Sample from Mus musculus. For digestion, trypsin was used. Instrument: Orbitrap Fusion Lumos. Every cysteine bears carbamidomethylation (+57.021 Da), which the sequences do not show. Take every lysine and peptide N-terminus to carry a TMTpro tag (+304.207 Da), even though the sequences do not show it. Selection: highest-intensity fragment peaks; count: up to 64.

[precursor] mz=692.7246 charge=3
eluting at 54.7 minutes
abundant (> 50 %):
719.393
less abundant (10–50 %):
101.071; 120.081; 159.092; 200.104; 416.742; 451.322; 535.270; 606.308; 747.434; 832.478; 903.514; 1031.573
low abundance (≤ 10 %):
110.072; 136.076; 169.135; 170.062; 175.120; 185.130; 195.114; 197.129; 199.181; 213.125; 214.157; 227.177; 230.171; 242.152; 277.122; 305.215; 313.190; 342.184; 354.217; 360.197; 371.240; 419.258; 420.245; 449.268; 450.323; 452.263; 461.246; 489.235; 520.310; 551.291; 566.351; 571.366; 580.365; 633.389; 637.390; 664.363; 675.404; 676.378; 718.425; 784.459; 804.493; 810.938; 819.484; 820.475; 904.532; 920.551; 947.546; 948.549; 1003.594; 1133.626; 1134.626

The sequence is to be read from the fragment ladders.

Since the precursor at m/z 692.7246 has charge 3+, its neutral mass is 2075.152 Da.

y ions read from the C-terminal end; the starting point is water plus a proton (19.018):
y1 175.120: +156.102 = R
y3 371.240: +196.120 = possibly P + V
y5 571.366: +200.126 = possibly L/I + S, or T + V
y6 718.425: +147.059 = F
y7 819.484: +101.059 = T
y8 947.546: +128.062 = Q
y9 1133.626: +186.080 = W
Between the last y ion and the whole peptide (MH+): 942.53 = unidentified residues

The b series goes from the N-terminus, and its starting value is a proton (1.007):
b1 419.258: +418.251 = N with the terminal +304.21
b2 520.310: +101.052 = T
b3 633.389: +113.079 = L/I
b4 747.434: +114.045 = N

Joining the ladders at b 747.434 and y 1133.626: 196.11 = possibly P + V

Putting the steps together: NTLN[196.11]WQTF[200.126][196.120]R. This is not a full sequence. Any L could be I.

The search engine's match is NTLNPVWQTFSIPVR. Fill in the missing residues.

PV accounts for the 196.11 gap (calc. 196.121).
SI accounts for the 200.126 gap (calc. 200.116).
PV accounts for the 196.120 gap (calc. 196.121).
The whole peptide comes to 2075.149 Da, against 2075.152 measured.

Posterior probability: 0.99
Assigned peaks: immonium Q = 101.071; immonium F = 120.081; immonium W = 159.092; y(1) = 175.120; cleaved tag = 305.215; y(3)-NH3 = 354.217; y(3) = 371.240; b(1) = 419.258; b(2) = 520.310; y(5) = 571.366; b(3) = 633.389; y(6) = 718.425; b(4) = 747.434; y(7) = 819.484; y(8) = 947.546; y(9) = 1133.626